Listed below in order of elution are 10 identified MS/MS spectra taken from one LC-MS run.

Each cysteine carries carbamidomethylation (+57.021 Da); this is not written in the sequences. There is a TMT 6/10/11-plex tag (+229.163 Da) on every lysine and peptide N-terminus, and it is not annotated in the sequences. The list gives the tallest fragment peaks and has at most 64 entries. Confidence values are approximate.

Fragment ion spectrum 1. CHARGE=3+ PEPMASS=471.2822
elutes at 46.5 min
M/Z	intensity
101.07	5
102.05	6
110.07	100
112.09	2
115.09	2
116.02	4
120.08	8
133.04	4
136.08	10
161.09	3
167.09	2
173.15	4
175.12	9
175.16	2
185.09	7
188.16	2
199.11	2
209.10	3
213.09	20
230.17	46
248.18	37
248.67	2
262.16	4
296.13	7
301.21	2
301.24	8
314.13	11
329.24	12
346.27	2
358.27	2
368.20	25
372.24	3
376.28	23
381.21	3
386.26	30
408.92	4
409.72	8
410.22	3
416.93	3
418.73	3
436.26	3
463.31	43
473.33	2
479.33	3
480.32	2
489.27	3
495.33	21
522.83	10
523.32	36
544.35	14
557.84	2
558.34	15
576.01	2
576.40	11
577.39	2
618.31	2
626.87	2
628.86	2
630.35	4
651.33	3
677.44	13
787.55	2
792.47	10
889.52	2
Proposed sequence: VGHPDTLSK (99%)
Explained intensity: 68%
Cleavages seen: 8 of 8
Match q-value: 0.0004
From protein: S100 calcium binding protein A8 (S100A12, A0A8C0PY77)
Location: 200-208
Stretches of unproven order: none
Identified fragments: 110.07 immonium H, 185.09 int PD-CO, 213.09 int PD, 230.17 whole tag, 262.16 b3++, 296.13 int PDT-H2O, 301.24 a1, 314.13 int PDT, 329.24 b1, 358.27 a2, 368.20 b5++, 376.28 y1, 386.26 b2, 409.72 b6-H2O++, 418.73 b6++, 436.26 y6-H2O++, 463.31 y2, 495.33 a3, 523.32 b3, 677.44 y4, 792.47 y5, 889.52 y6

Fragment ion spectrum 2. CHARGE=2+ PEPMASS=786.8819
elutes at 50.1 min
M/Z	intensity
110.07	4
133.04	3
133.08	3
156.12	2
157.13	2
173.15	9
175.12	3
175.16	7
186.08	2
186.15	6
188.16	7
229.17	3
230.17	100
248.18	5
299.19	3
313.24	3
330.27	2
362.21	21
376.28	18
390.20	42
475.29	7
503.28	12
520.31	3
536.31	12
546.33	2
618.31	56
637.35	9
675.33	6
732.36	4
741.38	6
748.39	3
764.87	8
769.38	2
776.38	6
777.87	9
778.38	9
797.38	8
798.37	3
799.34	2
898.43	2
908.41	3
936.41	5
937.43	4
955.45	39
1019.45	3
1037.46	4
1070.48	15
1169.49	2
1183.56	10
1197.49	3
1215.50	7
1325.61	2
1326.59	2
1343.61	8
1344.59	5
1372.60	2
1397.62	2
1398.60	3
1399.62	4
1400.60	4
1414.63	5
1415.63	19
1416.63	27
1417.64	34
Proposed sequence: CIDGTCTCK (99%)
Explained intensity: 65%
Cleavages seen: 8 of 8
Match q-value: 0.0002
From protein: Complement factor I (CFI, A0A8I3Q318)
Location: 71-79
Stretches of unproven order: none
Identified fragments: 133.04 immonium C(cam), 230.17 whole tag, 362.21 a1, 376.28 y1, 390.20 b1, 475.29 a2, 503.28 b2, 536.31 y2, 618.31 b3, 637.35 y3, 675.33 b4, 748.39 a5, 776.38 b5, 777.87 precursor-H2O++, 778.38 precursor-H2O++ 13C, 797.38 y4, 898.43 y5, 908.41 a6, 936.41 b6, 955.45 y6, 1019.45 b7-H2O, 1037.46 b7, 1070.48 y7, 1169.49 a8, 1183.56 y8, 1197.49 b8

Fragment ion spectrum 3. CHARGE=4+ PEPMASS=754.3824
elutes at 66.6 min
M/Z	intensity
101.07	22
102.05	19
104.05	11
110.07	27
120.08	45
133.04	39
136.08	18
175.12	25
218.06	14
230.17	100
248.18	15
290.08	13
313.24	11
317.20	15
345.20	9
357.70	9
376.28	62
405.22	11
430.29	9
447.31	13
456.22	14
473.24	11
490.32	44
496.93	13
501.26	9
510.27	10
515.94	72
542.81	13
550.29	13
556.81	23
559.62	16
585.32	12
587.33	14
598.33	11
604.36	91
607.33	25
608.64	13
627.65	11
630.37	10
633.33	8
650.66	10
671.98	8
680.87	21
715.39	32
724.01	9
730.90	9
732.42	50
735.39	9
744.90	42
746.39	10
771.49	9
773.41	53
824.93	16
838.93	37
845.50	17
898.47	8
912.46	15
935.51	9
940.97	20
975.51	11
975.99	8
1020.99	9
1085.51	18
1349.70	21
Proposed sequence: DKEGSHTFQGMFGCELQNNK (99%)
Explained intensity: 76%
Cleavages seen: 15 of 19
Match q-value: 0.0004
Stretches of unproven order: K2-H6
Identified fragments: 101.07 immonium Q, 102.05 immonium E, 104.05 immonium M, 110.07 immonium H, 120.08 immonium F, 133.04 immonium C(cam), 218.06 int GC, 230.17 whole tag, 290.08 int CE, 317.20 a1, 345.20 b1, 376.28 y1, 405.22 b7+++, 490.32 y2, 496.93 b9+++, 515.94 b10+++, 556.81 b6++, 559.62 b11+++, 587.33 y3-NH3, 598.33 b7-H2O++, 604.36 y3, 607.33 b7++, 608.64 b12+++, 627.65 b13+++, 680.87 b8++, 715.39 y4-NH3, 724.01 b15+++, 732.42 y4, 744.90 b9++, 773.41 b10++, 838.93 b11++, 845.50 y5, 912.46 b12++, 940.97 b13++, 1020.99 b14++, 1085.51 b15++

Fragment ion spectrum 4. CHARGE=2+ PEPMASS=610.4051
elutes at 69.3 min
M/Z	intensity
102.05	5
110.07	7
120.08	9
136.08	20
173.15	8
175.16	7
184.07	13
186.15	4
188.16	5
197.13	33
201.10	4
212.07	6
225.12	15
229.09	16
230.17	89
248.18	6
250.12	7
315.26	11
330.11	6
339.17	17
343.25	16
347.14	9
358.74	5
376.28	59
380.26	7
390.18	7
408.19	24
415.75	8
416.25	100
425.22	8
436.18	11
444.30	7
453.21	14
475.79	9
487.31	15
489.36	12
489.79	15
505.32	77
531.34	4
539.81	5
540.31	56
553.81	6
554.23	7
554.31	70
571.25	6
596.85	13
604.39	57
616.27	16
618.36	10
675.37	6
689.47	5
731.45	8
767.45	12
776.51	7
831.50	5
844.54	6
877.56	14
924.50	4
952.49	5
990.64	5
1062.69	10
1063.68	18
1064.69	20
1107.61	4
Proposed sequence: LTSSILK (90%)
Explained intensity: 23%
Cleavages seen: 6 of 6
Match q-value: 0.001
Stretches of unproven order: none
Identified fragments: 230.17 whole tag, 315.26 a1, 343.25 b1, 376.28 y1, 444.30 b2, 489.36 y2, 531.34 b3, 618.36 b4, 689.47 y4, 731.45 b5, 776.51 y5, 844.54 b6, 877.56 y6

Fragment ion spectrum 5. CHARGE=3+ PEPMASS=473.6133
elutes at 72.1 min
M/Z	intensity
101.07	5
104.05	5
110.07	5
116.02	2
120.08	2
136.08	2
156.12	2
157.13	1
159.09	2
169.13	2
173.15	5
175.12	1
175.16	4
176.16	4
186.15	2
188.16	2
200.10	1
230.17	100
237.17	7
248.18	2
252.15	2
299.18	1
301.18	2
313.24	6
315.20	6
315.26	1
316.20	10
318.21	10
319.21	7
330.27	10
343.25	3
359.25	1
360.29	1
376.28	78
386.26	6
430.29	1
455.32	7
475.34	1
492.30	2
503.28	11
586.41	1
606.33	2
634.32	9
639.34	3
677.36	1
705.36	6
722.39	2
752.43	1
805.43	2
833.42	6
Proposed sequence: LCMAQLPK (99%)
Explained intensity: 69%
Cleavages seen: 7 of 7
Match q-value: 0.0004
Stretches of unproven order: none
Identified fragments: 101.07 immonium Q, 104.05 immonium M, 230.17 whole tag, 237.17 y2++, 315.26 a1, 343.25 b1, 359.25 y1-NH3, 376.28 y1, 455.32 y2-H2O, 503.28 b2, 586.41 y3, 606.33 a3, 634.32 b3, 705.36 b4, 805.43 a5, 833.42 b5

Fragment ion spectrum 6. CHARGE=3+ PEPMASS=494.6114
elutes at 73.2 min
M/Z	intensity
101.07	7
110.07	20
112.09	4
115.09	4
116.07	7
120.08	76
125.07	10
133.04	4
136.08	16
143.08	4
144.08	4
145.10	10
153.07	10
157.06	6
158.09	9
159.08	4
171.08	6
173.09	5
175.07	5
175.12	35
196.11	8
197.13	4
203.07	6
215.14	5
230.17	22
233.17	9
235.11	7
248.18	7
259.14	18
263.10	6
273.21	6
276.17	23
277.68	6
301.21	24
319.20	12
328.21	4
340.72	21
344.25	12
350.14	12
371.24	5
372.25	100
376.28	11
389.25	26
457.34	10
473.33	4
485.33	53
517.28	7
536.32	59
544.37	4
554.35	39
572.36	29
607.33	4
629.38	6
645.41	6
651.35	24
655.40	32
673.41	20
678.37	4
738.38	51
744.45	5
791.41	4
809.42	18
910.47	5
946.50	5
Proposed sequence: AALSTASDFITR (99%)
Explained intensity: 80%
Cleavages seen: 11 of 11
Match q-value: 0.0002
From protein: Gelsolin (GSN, A0A8I3P0N3)
Location: 446-457
Stretches of unproven order: none
Identified fragments: 112.09 immonium R-NH3, 120.08 immonium F, 145.10 int TA-CO, 158.09 y1-NH3, 159.08 int AS, 173.09 int TA, 175.07 int SD-CO, 175.12 y1, 197.13 int IT-H2O, 203.07 int SD, 215.14 int IT, 230.17 whole tag, 235.11 int DF-CO, 259.14 y2-NH3, 263.10 int DF, 273.21 a1, 276.17 y2, 301.21 b1, 344.25 a2, 350.14 int SDF, 371.24 y3-H2O, 372.25 b2, 389.25 y3, 457.34 a3, 485.33 b3, 536.32 y4, 544.37 a4, 554.35 b4-H2O, 572.36 b4, 645.41 a5, 651.35 y5, 655.40 b5-H2O, 673.41 b5, 738.38 y6, 744.45 b6, 791.41 y7-H2O, 809.42 y7, 910.47 y8, 946.50 b8

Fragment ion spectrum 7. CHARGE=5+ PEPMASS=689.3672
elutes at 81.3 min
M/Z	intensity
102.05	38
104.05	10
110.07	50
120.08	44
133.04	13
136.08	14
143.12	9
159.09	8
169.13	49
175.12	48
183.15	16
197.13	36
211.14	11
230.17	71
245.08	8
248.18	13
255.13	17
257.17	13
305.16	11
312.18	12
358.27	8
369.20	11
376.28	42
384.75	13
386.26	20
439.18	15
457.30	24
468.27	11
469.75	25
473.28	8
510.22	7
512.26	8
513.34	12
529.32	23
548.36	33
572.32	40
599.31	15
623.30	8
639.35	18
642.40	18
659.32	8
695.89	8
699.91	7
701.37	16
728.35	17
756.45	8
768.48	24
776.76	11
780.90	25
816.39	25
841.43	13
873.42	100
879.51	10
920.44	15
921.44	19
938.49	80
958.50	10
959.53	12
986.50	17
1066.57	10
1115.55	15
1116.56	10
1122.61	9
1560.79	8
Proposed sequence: GVADEDGLEPVVDKPPEDALPLEMVGHR (99%)
Explained intensity: 70%
Cleavages seen: 20 of 27
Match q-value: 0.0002
From protein: Inter-alpha-trypsin inhibitor heavy chain H1 (ITIH1, A0A8I3Q1V1)
Location: 612-639
Stretches of unproven order: G1-V2, P10-V11, V12-D13, P15-D18, A19-L20
Identified fragments: 102.05 immonium E, 104.05 immonium M, 110.07 immonium H, 169.13 int PV-CO, 175.12 y1, 183.15 int LP-CO, 197.13 int PV, 211.14 int LP, 230.17 whole tag, 245.08 int DE, 312.18 y2, 358.27 a2, 369.20 y3, 386.26 b2, 439.18 int PPED, 457.30 b3, 468.27 y4, 469.75 y8++, 510.22 int PPEDA, 572.32 b4, 599.31 y5, 623.30 int PPEDAL, 701.37 b5, 728.35 y6, 768.48 int PVVDK, 776.76 y19+++, 780.90 y14++, 816.39 b6, 841.43 y7, 873.42 b7, 938.49 y8, 958.50 a8, 959.53 y15++, 986.50 b8, 1066.57 y17++, 1115.55 b9, 1122.61 y10, 1560.79 y14

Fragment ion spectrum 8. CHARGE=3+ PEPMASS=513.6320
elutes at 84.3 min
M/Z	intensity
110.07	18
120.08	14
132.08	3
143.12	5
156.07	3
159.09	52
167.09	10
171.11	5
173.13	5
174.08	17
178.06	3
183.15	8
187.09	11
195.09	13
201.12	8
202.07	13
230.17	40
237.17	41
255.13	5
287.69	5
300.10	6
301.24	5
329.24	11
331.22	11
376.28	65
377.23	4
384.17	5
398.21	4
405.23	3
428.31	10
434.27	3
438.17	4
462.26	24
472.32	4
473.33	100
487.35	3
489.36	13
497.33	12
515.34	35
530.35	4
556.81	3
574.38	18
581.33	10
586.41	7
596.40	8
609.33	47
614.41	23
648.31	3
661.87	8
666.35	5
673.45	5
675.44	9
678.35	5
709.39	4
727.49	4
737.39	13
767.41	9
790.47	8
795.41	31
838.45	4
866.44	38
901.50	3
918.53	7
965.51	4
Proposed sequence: TMFWAVTPK (99%)
Explained intensity: 62%
Cleavages seen: 8 of 8
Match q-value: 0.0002
Stretches of unproven order: none
Identified fragments: 120.08 immonium F, 143.12 int AV-CO, 159.09 immonium W, 171.11 int AV, 173.13 int VT-CO, 201.12 int VT, 230.17 whole tag, 237.17 y2++, 287.69 y3++, 331.22 b1, 376.28 y1, 434.27 a2, 462.26 b2, 473.33 y2, 574.38 y3, 581.33 a3, 609.33 b3, 673.45 y4, 767.41 a4, 795.41 b4, 838.45 a5, 866.44 b5, 965.51 b6
Another precursor seems to contribute: VVSVLPIGHQDWLK/4 at m/z 513.06, with 428.31 b2, 489.36 y2, 515.34 b3, 614.41 b4, 675.44 y3, 727.49 b5, 790.47 y4, 918.53 y5

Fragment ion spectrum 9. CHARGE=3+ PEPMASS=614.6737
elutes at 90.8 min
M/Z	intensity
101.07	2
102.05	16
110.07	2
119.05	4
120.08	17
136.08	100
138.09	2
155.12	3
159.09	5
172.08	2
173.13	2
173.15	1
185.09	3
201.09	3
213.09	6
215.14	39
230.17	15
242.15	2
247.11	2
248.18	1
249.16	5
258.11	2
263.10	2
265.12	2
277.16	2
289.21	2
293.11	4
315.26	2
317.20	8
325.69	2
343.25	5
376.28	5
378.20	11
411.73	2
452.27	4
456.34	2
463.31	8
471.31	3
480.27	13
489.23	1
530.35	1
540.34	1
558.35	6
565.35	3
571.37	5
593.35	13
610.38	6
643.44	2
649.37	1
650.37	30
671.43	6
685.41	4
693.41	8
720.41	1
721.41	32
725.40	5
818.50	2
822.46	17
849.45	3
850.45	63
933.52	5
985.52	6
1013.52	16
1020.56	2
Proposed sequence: LQSLFDSPDFSK (99%)
Explained intensity: 22%
Cleavages seen: 11 of 11
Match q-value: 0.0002
From protein: Serpin family F member 1 (SERPINF1, A0A8C0PWC9)
Location: 334-345
Stretches of unproven order: none
Identified fragments: 101.07 immonium Q, 120.08 immonium F, 230.17 whole tag, 315.26 a1, 343.25 b1, 376.28 y1, 411.73 y5++, 463.31 y2, 471.31 b2, 530.35 a3, 540.34 b3-H2O, 558.35 b3, 593.35 y3-NH3, 610.38 y3, 671.43 b4, 725.40 y4, 818.50 b5, 822.46 y5, 933.52 b6, 1020.56 b7

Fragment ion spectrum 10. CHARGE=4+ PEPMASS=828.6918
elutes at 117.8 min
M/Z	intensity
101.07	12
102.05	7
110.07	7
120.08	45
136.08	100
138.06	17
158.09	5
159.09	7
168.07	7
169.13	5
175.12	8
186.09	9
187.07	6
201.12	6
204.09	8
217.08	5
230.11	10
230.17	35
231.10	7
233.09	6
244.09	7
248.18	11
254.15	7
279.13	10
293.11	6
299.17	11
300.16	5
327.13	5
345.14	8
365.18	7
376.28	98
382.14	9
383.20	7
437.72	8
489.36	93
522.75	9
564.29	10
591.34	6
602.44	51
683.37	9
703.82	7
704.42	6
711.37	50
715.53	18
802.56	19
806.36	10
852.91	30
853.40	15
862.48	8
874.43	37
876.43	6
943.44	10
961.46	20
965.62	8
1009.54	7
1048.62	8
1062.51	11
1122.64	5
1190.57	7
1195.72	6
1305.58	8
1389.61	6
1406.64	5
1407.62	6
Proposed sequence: YGGGFYSTQDTINAIEGLTEYSLLIK (99%)
Explained intensity: 76%
Cleavages seen: 15 of 25
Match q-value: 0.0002
From protein: Complement C5 (C5, A0A8I3NVC1)
Location: 1280-1305
Stretches of unproven order: Y1-G4, I12-L18, T19-E20
Identified fragments: 101.07 immonium Q, 102.05 immonium E, 120.08 immonium F, 136.08 immonium Y, 158.09 int NA-CO, 186.09 int NA, 187.07 int EG, 201.12 int SL, 217.08 int DT, 230.11 int TQ, 230.17 whole tag, 231.10 int TE, 244.09 int QD, 293.11 int EY, 299.17 int INA, 300.16 int IEG, 327.13 int TQD-H2O, 345.14 int TQD, 376.28 y1, 489.36 y2, 564.29 b4, 602.44 y3, 683.37 a5, 711.37 b5, 715.53 y4, 802.56 y5, 874.43 b6, 943.44 b7-H2O, 961.46 b7, 965.62 y6, 1062.51 b8, 1190.57 b9, 1195.72 y8, 1305.58 b10, 1389.61 b11-NH3, 1406.64 b11

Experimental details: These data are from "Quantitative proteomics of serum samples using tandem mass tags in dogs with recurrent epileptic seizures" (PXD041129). organism=Canis lupus. Serum proteins reduced, alkylated, acetone precipitated, trypsin digested, TMT six-plex labeled, combined with internal standard pool; nanoLC C18 120 min gradient, Q Exactive Plus DDA Top8. Experimental condition: material: serum. Digestion of the proteins employed trypsin.